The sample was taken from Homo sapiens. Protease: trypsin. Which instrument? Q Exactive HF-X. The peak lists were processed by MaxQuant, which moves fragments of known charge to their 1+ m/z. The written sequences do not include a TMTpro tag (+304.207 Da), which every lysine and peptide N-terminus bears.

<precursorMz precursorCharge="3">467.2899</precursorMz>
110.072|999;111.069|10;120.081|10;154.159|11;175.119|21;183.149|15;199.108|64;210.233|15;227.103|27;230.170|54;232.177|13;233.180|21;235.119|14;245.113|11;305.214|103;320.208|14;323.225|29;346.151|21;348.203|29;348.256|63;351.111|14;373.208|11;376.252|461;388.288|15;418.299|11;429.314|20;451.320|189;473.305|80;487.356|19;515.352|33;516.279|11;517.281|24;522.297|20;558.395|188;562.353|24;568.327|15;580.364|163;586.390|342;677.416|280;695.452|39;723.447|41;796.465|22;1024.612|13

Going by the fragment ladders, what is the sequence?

The neutral mass is 1398.848 Da for the 3+ precursor at m/z 467.2899.

y fragments, read from the C-terminus, starting with one water and one proton (19.018):
y1 451.320: +432.302 = K(+304.21)
y2 580.364: +129.044 = E
y3 677.416: +97.052 = P
y(n) 1024.612: +347.196 = a gap, not read here
Taking the last y ion from MH+ leaves 375.24 = A with the terminal +304.21

b-ion series, N-terminus onward, starting at 1.007 (a proton):
b1 376.252: +375.245 = A with the terminal +304.21
b2 473.305: +97.053 = P
b3 586.390: +113.085 = L/I
b4 723.447: +137.057 = H
What is left from the last b ion to MH+ less water: 658.40 = a gap, not read here

Assigned peptide APLHPEK, theoretical mass 1398.848 Da. The ladders do not distinguish L from I.

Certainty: high
Peak labels:
- y1, 451.320
- y2, 580.364
- y3, 677.416
- y6, 1024.612
- b1, 376.252
- b2, 473.305
- b3, 586.390
- b4, 723.447
- y2-18, 562.353
- y4-18, 796.465
- a1, 348.256
- a3, 558.395
- a4, 695.452
- internal-PE-28, 199.108
- internal-PE, 227.103
- internal-HP, 235.119
- internal-PLH, 348.203
- immonium H, 110.072
- tag ion, 305.214